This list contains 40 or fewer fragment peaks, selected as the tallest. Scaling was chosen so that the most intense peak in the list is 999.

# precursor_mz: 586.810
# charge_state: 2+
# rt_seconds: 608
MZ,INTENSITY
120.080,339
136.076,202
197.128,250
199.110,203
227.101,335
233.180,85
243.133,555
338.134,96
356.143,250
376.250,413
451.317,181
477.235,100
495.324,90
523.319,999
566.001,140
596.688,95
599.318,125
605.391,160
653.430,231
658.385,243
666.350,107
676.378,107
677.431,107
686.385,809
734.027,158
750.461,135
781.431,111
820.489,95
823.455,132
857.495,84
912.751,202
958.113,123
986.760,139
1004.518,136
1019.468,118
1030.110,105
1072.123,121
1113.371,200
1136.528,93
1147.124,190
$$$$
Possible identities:
1. [+304.2071]-AFYPEEI [45%]
Neutral mass: 1171.605 Da
Identified fragments: 120.080 is Imm-F | 136.076 is Imm-Y | 199.110 is internal-PE-CO | 227.101 is internal-PE | 243.133 is y2-H2O | 338.134 is internal-PEE-H2O | 356.143 is internal-PEE | 376.250 is b1 | 495.324 is a2 | 523.319 is b2 | 658.385 is a3 | 686.385 is b3

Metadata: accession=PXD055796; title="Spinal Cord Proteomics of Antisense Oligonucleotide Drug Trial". The sample was prepared from Homo sapiens. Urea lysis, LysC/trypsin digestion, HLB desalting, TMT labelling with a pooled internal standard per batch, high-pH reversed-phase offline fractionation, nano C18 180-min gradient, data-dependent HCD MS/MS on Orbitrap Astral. Sample details: run type: fraction series; material: spinal cord tissue; extract: high-pH reversed-phase peptide fraction; fraction: 54. Proteolysis: trypsin. Fragmentation was carried out by HCD, with Orbitrap Astral as the instrument.